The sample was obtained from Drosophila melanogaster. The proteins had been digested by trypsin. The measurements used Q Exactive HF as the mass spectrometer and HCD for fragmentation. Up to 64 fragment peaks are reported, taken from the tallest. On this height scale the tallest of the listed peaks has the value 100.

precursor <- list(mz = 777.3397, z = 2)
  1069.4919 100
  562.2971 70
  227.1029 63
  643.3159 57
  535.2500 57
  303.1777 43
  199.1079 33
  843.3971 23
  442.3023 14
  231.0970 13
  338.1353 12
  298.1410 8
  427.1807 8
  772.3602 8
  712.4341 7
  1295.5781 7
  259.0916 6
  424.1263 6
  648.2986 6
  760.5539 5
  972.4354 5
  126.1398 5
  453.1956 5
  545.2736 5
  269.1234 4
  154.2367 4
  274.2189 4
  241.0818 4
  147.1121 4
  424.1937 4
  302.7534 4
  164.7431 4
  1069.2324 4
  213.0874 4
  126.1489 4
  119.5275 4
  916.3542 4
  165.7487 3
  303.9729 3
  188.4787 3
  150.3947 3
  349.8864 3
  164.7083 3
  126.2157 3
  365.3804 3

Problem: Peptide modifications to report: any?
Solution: Negative.

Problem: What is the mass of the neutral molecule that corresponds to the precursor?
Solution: Using (m/z − 1.00728) × 2, the mass is 1552.665 Da.

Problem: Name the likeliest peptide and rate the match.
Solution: EEPEPEAEPQDQR
Certainty: high

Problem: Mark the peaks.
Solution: 199.1079 is EP-CO internal | 227.1029 is EP internal | 231.0970 is a2 | 241.0818 is b2-H2O | 259.0916 is b2 | 298.1410 is PEA internal | 303.1777 is y2 | 338.1353 is b3-H2O | 427.1807 is EPEA internal | 453.1956 is EPEP internal | 535.2500 is y9++ | 643.3159 is y5 | 648.2986 is y11++ | 772.3602 is y6 | 843.3971 is y7 | 972.4354 is y8 | 1069.4919 is y9 | 1295.5781 is y11

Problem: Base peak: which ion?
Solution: The ion y9 accounts for m/z 1069.4919: the last 9 residues (PEAEPQDQR), charge 1+.

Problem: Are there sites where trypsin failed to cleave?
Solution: There are none.